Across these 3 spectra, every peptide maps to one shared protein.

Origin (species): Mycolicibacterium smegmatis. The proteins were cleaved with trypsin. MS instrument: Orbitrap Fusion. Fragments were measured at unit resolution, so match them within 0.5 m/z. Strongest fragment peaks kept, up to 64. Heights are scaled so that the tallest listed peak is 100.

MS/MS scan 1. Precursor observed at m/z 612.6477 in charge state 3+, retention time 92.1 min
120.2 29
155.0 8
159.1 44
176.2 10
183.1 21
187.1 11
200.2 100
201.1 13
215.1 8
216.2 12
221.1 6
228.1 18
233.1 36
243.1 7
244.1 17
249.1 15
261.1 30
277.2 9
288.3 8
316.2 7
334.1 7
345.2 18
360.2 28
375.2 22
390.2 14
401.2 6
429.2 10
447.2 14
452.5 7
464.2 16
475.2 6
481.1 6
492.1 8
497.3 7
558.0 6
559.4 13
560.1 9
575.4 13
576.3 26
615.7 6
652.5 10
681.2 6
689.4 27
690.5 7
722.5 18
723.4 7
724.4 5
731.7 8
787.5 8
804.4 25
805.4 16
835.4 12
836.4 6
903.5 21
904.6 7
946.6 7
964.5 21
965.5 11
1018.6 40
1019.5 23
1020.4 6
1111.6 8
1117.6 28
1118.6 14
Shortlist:
  NLFTGWVDVDLTDKGR	99%
Fragment ions: y3 +KGR 360.2 | y4 +D 475.2 | y5 +T 576.3 | y6 +L 689.4 | y6 2+ 345.2 | y7 +D 804.4 | y8 +V 903.5 | y8 2+ 452.5 | y9 +D 1018.6 | y10 +V 1117.6 | y10 2+ 559.4 | y11 2+ +W 652.5 | y13 2+ +TG 731.7 | b2 +NL 228.1 | b3 +F 375.2 | y2-NH3 215.1 | y13-H2O 2+ 722.5 | a2 200.2 | F immonium 120.2 | W immonium 159.1 | y6 13C 690.5 | y7 13C 805.4 | y8 13C 904.6 | y9 13C 1019.5 | y10 13C 1118.6

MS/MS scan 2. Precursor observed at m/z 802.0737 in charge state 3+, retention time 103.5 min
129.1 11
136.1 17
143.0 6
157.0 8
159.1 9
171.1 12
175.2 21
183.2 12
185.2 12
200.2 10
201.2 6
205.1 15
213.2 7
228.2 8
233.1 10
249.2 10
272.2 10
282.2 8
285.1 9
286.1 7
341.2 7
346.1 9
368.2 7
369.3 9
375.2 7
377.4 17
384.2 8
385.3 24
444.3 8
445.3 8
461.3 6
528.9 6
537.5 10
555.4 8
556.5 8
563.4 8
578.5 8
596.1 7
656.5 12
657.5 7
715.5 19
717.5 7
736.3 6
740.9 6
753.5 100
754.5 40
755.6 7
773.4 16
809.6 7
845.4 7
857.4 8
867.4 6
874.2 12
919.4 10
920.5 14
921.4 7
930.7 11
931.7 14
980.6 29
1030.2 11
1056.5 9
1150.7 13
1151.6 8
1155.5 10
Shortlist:
  YLDGM(ox)SDEEVVGLNIPTGIPLR	99%
Fragment ions: y1 +R 175.2 | y3 +PL 385.3 | y5 +GI 555.4 | y7 +PT 753.5 | y7 2+ 377.4 | y9 +NI 980.6 | y11 +GL 1150.7 | b9 1056.5 | b10 +V 1155.5 | y1-H2O 157.0 | y3-NH3 368.2 | a2 249.2 | y6 or b12 2+ 656.5 | Y immonium 136.1 | y7 13C 754.5 | y11 13C 1151.6

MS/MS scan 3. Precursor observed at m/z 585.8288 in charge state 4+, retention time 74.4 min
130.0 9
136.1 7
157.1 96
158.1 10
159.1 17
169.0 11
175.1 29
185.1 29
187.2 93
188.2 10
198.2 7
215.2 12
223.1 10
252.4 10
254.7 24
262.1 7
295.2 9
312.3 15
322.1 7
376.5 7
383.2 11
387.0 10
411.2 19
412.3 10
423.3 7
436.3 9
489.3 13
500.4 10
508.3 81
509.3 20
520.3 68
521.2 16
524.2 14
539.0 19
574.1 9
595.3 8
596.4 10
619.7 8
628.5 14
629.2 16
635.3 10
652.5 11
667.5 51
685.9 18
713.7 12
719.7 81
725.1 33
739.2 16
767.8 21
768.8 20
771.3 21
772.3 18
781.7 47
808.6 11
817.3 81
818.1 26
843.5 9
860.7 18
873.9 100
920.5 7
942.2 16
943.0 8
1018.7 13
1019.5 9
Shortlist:
  AITTAHLALDAADRLWIPVHR	99%
Fragment ions: y1 +R 175.1 | y2 +H 312.3 | y3 +V 411.2 | y4 +P 508.3 | y4 2+ 254.7 | y7 +LWI 920.5 | y9 2+ +DR 596.4 | y11 2+ +AA 667.5 | y12 2+ +D 725.1 | y13 2+ +L 781.7 | y14 2+ +A 817.3 | y15 2+ +L 873.9 | y16 2+ +H 942.2 | y16 3+ 628.5 | y18 3+ +TA 685.9 | y19 3+ +T 719.7 | b2 +AI 185.1 | b6 595.3 | b15 2+ 767.8 | b16 2+ +W 860.7 | b16 3+ 574.1 | y2-NH3 295.2 | a2 or y1-H2O 157.1 | W immonium 159.1 | y4 13C 509.3

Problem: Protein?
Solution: 2,3-bisphosphoglycerate-dependent phosphoglycerate mutase (gpmA, A0QR00).

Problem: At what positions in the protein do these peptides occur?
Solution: NLFTGWVDVDLTDKGR (18-33), AITTAHLALDAADRLWIPVHR (61-81), YLDGMSDEEVVGLNIPTGIPLR (190-211).

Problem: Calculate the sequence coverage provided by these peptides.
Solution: That is 59 of 247 residues, so 24%.